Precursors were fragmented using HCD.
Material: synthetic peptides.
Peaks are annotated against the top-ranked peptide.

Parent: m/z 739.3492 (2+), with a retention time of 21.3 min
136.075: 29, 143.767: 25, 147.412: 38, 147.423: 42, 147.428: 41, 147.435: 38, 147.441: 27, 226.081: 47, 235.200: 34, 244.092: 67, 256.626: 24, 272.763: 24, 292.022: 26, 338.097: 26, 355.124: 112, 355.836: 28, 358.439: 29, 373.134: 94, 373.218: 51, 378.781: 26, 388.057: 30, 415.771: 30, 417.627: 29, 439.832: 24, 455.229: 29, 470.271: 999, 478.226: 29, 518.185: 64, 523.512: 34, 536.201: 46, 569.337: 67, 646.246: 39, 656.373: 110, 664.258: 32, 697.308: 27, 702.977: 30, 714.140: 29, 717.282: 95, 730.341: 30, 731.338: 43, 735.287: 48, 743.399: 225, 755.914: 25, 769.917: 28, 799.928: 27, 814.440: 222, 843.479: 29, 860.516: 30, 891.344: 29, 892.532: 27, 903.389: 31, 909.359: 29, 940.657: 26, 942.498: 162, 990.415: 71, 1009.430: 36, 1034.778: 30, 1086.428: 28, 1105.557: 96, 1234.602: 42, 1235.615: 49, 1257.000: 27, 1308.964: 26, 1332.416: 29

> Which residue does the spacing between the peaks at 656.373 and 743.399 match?
The residue matching the gap of 87.026 is serine (S), residue mass 87.032.

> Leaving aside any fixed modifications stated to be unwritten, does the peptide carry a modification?
Modifications to report: none.

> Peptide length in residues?
13 residues in total.

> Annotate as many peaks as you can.
470.271	y4
743.399	y7
814.440	y8
942.498	y9
355.124	b3-H2O
656.373	y6
1105.557	y10
717.282	b6-H2O
373.134	b3
990.415	b9-H2O
569.337	y5
244.092	b2
518.185	b4-H2O
373.218	y3
1235.615	y11+i
735.287	b6
226.081	b2-H2O
536.201	b4
1234.602	y11
646.246	b5-H2O
664.258	b5
730.341	parent-H2O²⁺
909.359	b8
136.075	Imm-Y
891.344	b8-H2O

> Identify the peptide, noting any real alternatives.
ENEYQASSVPPTR (confidence 99%)